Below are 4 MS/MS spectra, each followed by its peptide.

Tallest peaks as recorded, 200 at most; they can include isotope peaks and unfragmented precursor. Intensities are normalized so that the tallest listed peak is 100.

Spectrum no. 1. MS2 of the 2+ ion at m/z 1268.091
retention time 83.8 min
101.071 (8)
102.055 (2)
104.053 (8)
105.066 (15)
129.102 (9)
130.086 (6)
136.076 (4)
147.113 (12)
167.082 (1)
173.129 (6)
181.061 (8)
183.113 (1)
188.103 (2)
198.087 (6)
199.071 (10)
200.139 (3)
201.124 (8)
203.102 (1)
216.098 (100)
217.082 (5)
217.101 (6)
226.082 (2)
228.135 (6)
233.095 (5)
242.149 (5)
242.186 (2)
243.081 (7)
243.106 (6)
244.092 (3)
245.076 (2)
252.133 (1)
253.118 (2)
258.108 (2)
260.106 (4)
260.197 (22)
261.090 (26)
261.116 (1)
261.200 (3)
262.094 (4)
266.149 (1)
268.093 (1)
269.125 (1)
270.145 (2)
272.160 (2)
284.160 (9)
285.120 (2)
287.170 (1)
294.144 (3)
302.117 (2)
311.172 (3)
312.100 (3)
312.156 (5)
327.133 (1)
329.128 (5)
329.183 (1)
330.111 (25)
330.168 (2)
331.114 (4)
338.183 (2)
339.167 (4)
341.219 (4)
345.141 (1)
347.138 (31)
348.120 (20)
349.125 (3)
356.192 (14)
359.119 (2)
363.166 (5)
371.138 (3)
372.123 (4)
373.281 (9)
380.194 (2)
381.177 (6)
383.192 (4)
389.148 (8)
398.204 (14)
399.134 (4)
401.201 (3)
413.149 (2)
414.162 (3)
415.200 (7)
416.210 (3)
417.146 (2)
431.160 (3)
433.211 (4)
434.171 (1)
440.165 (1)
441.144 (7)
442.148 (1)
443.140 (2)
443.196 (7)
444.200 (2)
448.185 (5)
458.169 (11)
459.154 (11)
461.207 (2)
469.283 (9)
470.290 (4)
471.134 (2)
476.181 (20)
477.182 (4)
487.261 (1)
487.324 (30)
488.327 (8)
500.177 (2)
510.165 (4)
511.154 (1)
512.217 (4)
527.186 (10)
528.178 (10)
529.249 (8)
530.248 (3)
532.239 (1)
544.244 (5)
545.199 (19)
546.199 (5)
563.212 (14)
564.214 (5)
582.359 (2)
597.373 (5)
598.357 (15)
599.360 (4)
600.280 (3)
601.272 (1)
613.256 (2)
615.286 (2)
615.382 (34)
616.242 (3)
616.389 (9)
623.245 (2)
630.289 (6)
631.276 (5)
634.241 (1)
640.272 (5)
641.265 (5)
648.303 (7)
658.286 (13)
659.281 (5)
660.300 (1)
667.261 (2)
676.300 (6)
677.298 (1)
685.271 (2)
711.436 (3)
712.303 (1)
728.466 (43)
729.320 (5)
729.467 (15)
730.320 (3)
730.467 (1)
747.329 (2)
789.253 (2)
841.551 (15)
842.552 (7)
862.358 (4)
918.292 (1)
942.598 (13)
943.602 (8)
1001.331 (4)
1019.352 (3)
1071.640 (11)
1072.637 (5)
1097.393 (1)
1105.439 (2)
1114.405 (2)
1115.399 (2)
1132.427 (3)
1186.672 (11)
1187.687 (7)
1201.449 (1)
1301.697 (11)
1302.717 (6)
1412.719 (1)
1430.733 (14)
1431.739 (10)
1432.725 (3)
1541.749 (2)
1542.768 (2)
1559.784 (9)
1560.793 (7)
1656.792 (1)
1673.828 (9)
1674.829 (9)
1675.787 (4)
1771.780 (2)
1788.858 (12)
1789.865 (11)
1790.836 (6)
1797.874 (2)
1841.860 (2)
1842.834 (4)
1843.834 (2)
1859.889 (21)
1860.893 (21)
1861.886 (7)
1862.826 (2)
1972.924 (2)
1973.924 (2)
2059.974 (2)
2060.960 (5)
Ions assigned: 147.113 [y1] | 260.197 [y2] | 373.281 [y3] | 487.324 [y4] | 615.382 [y5] | 728.466 [y6] | 841.551 [y7] | 942.598 [y8] | 1071.640 [y9] | 1186.672 [y10] | 1301.697 [y11] | 1430.733 [y12] | 1559.784 [y13] | 1673.828 [y14] | 1788.858 [y15] | 1859.889 [y16] | 216.098 [b2] | 347.138 [b3] | 476.181 [b4] | 563.212 [b5] | 676.300 [b6] | 747.329 [b7] | 862.358 [b8] | 1105.439 [b10] | 129.102 [y1-H2O] | 130.086 [y1-NH3] | 242.186 [y2-H2O] | 598.357 [y5-NH3] | 711.436 [y6-NH3] | 1412.719 [y12-H2O] | 1656.792 [y14-NH3] | 198.087 [b2-H2O] | 199.071 [b2-NH3] | 329.128 [b3-H2O] | 330.111 [b3-NH3] | 458.169 [b4-H2O] | 459.154 [b4-NH3] | 545.199 [b5-H2O] | 658.286 [b6-H2O] | 729.320 [b7-H2O] | 188.103 [a2] | 448.185 [a4] | 648.303 [a6] | 173.129 [internal SI-CO] | 183.113 [internal SI-H2O] | 200.139 [internal NI-CO] | 201.124 [internal SI] | 217.082 [internal ES] | 226.082 [internal NE-H2O] | 228.135 [internal NI] | 233.095 [internal ME-CO] | 242.149 [internal LQ] | 243.081 [internal ME-H2O] | 244.092 [internal NE] | 245.076 [internal ED] | 260.106 [internal QM] | 261.090 [internal ME] | 272.160 [internal SIA] | 312.156 [internal ESI-H2O] | 330.168 [internal ESI] | 341.219 [internal NIL] | 348.120 [internal MES] | 356.192 [internal LQN] | 359.119 [internal DNE] | 371.138 [internal QME-H2O] | 389.148 [internal QME] | 401.201 [internal ESIA] | 461.207 [internal MESI] | 101.071 [immonium Q] | 102.055 [immonium E] | 104.053 [immonium M] | 217.101 [b2 isotope] | 261.200 [y2 isotope] | 262.094 [internal ME isotope] | 331.114 [b3-NH3 isotope] | 349.125 [internal MES isotope] | 477.182 [b4 isotope] | 488.327 [y4 isotope] | 546.199 [b5-H2O isotope] | 564.214 [b5 isotope] | 599.360 [y5-NH3 isotope] | 616.389 [y5 isotope] | 677.298 [b6 isotope] | 729.467 [y6 isotope] | 730.320 [b7-H2O isotope] | 730.467 [y6 2nd isotope] | 842.552 [y7 isotope] | 943.602 [y8 isotope] | 1072.637 [y9 isotope] | 1431.739 [y12 isotope] | 1560.793 [y13 isotope] | 1674.829 [y14 isotope] | 1789.865 [y15 isotope] | 1860.893 [y16 isotope] | 1861.886 [y16 2nd isotope]
Rank 1: SQMESIADNEEDDETLLQNILK [near certain, 99%]
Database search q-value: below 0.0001

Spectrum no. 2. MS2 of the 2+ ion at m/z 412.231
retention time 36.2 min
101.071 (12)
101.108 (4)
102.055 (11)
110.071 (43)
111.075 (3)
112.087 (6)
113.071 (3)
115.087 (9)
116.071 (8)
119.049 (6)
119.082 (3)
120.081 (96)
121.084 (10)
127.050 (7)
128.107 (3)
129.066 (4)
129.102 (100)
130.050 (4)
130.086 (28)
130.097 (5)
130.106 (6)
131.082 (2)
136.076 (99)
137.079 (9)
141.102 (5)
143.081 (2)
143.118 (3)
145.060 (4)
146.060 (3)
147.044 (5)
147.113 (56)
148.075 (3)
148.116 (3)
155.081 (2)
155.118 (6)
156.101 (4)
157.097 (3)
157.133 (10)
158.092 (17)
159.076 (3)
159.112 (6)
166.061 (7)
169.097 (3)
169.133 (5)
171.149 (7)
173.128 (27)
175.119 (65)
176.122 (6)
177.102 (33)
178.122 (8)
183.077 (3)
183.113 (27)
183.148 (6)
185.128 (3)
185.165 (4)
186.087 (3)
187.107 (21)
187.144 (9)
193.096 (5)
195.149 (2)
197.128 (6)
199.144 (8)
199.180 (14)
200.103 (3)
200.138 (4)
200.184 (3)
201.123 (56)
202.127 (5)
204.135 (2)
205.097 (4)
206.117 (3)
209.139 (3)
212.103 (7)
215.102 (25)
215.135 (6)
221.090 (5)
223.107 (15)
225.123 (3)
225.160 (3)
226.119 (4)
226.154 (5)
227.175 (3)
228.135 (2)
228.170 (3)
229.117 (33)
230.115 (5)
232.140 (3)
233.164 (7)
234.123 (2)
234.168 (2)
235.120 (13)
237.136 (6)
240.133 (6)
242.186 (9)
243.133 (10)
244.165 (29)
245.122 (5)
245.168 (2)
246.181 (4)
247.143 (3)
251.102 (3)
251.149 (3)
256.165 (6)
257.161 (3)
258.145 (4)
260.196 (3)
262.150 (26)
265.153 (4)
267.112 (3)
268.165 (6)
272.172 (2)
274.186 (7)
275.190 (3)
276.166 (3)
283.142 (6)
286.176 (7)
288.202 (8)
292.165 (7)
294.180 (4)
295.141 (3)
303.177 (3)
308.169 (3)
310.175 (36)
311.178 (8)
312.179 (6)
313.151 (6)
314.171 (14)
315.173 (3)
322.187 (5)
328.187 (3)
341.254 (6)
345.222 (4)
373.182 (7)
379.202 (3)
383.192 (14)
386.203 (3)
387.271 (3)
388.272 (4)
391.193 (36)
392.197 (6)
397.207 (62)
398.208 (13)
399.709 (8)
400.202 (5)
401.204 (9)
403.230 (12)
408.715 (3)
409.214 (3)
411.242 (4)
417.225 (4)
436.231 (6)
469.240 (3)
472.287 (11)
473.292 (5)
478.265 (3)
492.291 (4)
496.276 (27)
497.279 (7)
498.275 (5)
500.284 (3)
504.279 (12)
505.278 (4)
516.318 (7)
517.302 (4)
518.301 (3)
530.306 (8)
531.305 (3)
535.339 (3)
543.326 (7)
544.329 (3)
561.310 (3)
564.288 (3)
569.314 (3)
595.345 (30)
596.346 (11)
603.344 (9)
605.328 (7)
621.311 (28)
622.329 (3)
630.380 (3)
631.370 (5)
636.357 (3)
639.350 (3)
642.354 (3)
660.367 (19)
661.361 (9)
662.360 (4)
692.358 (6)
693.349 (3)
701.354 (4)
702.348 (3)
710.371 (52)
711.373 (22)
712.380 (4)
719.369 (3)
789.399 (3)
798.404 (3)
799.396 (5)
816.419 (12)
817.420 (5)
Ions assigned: 147.113 [y1] | 310.175 [y2] | 397.207 [y3] | 496.276 [y4] | 595.345 [y5] | 710.371 [y6] | 229.117 [b2] | 328.187 [b3] | 129.102 [y1-H2O] | 130.086 [y1-NH3] | 292.165 [y2-H2O] | 478.265 [y4-H2O] | 692.358 [y6-H2O] | 693.349 [y6-NH3] | 201.123 [a2] | 403.230 [precursor-H2O^2] | 268.165 [internal VVS-H2O] | 286.176 [internal VVS] | 314.171 [internal DVV] | 401.204 [internal DVVS] | 101.108 [immonium K] | 136.076 [immonium Y] | 137.079 [immonium Y isotope] | 148.116 [y1 isotope] | 202.127 [a2 isotope] | 311.178 [y2 isotope] | 315.173 [internal DVV isotope] | 398.208 [y3 isotope] | 497.279 [y4 isotope] | 596.346 [y5 isotope] | 711.373 [y6 isotope] | 712.380 [y6 2nd isotope]
Rank 1: IDVVSYK [near certain, 99%]
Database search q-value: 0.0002

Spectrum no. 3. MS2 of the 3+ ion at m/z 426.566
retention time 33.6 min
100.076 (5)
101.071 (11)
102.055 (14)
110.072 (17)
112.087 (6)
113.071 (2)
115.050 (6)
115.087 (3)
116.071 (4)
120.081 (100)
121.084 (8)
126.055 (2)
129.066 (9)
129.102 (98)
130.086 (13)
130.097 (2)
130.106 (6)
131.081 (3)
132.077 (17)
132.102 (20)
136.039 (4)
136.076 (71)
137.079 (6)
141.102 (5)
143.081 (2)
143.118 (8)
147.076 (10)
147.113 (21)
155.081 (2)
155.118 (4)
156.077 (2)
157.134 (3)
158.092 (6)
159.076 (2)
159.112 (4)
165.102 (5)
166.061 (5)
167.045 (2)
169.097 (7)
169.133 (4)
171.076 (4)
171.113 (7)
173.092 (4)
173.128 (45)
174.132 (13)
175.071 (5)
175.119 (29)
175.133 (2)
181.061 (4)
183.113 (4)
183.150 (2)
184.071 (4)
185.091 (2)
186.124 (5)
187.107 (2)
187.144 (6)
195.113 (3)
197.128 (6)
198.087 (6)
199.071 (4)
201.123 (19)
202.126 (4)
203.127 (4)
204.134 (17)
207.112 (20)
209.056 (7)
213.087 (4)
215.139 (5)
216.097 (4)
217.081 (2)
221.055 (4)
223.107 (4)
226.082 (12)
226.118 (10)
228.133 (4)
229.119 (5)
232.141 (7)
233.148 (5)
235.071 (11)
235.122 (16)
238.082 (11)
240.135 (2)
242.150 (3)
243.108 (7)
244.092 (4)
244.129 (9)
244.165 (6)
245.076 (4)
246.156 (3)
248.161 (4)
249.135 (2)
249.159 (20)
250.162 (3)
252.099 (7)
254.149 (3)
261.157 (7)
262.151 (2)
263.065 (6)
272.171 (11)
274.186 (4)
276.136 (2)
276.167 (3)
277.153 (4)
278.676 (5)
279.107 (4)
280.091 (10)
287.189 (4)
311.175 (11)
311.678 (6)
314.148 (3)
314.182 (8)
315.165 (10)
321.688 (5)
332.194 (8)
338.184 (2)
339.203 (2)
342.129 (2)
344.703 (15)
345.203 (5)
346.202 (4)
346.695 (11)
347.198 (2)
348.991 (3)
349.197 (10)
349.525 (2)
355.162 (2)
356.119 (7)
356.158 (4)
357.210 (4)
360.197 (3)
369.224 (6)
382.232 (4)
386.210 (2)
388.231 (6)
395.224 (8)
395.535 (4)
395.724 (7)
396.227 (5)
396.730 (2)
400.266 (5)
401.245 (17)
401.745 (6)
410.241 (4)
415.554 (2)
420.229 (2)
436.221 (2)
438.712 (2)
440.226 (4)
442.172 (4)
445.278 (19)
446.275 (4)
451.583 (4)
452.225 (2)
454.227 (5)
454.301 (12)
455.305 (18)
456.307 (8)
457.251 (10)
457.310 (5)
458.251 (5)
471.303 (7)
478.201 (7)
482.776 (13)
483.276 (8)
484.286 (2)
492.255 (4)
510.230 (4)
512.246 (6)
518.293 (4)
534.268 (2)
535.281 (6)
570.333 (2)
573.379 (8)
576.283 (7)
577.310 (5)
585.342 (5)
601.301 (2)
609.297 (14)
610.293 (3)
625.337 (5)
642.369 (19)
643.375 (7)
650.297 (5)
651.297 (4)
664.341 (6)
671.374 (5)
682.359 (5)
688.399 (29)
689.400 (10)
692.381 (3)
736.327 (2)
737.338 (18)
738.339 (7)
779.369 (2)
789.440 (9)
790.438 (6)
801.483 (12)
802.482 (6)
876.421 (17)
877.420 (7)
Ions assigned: 147.113 [y1] | 204.134 [y2] | 332.194 [y3] | 445.278 [y4] | 287.189 [y5^2] | 688.399 [y6] | 344.703 [y6^2] | 801.483 [y7] | 401.245 [y7^2] | 482.776 [y8^2] | 518.293 [y9^2] | 243.108 [b2] | 314.148 [b3] | 129.102 [y1-H2O] | 130.086 [y1-NH3] | 186.124 [y2-H2O] | 187.107 [y2-NH3] | 314.182 [y3-H2O] | 315.165 [y3-NH3] | 278.676 [y5-NH3^2] | 671.374 [y6-NH3] | 226.082 [b2-NH3] | 357.210 [internal IDK] | 101.071 [immonium Q] | 136.076 [immonium Y] | 130.106 [y1-H2O isotope] | 137.079 [immonium Y isotope] | 345.203 [y6^2 isotope] | 401.745 [y7^2 isotope] | 483.276 [y8^2 isotope] | 689.400 [y6 isotope] | 802.482 [y7 isotope]
Rank 1: NQAYIDKLQGK [near certain, 99%]
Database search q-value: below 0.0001

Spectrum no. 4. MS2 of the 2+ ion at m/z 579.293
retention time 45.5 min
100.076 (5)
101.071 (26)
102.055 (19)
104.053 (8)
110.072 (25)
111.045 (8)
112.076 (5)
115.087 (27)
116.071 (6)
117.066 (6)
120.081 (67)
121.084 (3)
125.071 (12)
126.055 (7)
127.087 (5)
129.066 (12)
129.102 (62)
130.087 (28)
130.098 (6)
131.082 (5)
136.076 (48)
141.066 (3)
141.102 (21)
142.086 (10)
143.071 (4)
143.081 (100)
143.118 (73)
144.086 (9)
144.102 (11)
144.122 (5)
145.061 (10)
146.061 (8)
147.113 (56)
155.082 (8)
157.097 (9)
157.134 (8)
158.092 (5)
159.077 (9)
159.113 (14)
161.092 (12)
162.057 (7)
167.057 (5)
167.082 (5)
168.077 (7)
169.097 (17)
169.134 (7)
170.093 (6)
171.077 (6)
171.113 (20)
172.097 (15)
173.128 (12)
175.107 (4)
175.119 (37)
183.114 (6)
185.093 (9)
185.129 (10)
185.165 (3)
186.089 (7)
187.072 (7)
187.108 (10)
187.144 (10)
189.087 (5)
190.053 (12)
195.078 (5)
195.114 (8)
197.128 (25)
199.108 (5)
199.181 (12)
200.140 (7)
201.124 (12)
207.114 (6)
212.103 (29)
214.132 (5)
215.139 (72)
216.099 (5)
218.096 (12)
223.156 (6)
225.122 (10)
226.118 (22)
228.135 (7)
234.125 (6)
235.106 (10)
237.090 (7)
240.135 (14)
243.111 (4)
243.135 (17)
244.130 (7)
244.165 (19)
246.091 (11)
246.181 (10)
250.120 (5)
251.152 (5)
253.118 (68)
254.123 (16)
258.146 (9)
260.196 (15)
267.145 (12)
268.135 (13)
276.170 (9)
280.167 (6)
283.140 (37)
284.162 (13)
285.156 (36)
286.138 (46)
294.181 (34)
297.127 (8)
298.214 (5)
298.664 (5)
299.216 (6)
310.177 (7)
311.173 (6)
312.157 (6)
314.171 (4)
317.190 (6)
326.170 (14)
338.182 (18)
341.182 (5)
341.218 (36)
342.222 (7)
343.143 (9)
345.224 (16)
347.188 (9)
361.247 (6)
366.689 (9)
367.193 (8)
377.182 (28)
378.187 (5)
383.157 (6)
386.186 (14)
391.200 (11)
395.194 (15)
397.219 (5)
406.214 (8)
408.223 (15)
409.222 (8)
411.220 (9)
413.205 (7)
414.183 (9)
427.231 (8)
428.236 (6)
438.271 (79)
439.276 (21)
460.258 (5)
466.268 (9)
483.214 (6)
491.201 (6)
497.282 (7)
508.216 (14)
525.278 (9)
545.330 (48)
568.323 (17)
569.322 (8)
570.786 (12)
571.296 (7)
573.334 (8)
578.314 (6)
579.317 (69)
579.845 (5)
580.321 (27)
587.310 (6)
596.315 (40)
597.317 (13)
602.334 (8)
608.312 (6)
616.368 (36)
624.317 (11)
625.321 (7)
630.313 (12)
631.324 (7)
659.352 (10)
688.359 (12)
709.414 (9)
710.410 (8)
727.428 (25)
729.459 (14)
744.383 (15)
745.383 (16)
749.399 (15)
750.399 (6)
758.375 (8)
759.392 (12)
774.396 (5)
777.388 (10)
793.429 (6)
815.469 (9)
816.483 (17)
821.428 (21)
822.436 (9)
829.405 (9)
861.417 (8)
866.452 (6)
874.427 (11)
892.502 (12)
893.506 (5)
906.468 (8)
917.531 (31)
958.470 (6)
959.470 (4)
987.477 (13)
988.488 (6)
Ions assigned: 147.113 [y1] | 246.181 [y2] | 466.268 [y4] | 758.375 [y6] | 829.405 [y7] | 987.477 [y9] | 171.113 [b2] | 228.135 [b3] | 129.102 [y1-H2O] | 130.087 [y1-NH3] | 311.173 [b4-H2O] | 143.118 [a2] | 200.140 [a3] | 570.786 [precursor-NH3^2] | 102.055 [immonium E] | 136.076 [immonium Y] | 144.122 [a2 isotope] | 988.488 [y9 isotope]
Rank 1: GIGTAYEGYVK [very likely, 90%]
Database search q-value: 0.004

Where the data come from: Source organism: Drosophila melanogaster. Proteins were digested with trypsin. Instrument: Q Exactive; fragmentation: HCD.